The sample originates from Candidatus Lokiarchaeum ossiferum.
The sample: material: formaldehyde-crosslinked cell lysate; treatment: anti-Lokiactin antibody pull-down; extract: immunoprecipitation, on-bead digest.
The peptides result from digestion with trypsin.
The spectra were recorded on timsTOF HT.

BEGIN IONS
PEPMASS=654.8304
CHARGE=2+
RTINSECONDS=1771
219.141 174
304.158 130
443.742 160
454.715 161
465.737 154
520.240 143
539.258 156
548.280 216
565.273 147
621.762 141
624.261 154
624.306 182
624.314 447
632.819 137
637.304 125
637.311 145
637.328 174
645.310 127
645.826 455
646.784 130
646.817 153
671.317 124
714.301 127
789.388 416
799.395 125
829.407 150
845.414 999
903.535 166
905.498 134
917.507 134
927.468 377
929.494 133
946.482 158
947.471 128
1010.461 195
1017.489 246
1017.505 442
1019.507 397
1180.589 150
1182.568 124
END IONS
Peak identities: 845.414 is y7, 946.482 is y8 +T, 1017.505 is y9 +A, 789.388 is b7, 645.826 is parent-H2O(2+)
Peptide: KYATPNNPFEK [good]
Precursor error: -3.6 ppm
Bonds covered: 4 of 10
Observed mass: 1307.646 Da